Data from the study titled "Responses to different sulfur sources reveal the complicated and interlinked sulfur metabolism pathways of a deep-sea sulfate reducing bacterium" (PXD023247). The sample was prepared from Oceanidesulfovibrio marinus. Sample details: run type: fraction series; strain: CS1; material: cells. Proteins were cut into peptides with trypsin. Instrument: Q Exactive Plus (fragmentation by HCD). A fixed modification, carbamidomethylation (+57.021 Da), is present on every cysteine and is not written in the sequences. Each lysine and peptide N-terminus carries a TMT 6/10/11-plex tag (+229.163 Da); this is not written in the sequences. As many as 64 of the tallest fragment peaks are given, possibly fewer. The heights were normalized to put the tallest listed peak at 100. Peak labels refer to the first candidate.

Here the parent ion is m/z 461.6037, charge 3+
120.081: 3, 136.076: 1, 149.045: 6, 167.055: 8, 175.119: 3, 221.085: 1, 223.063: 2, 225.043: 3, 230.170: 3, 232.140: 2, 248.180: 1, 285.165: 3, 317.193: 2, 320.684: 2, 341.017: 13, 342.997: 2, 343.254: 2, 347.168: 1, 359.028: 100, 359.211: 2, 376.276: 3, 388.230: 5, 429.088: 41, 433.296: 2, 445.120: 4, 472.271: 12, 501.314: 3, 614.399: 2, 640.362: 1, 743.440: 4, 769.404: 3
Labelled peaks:
| m/z | ion |
|---|---|
| 175.119 | y1 |
| 317.193 | y3 |
| 388.230 | y4 |
| 501.314 | y5 |
| 614.399 | y6 |
| 743.440 | y7 |
| 472.271 | b3 |
| 640.362 | b5 |
| 769.404 | b6 |
| 230.170 | cleaved tag |
Best hit: GANPAELLAAAR
Match confidence: 0.90
Mods: only the fixed ones
Mass error: +0.9 ppm
Share of listed intensity explained: 16%
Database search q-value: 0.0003
Order not fixed by the main ion series: G1-N3, P4-A5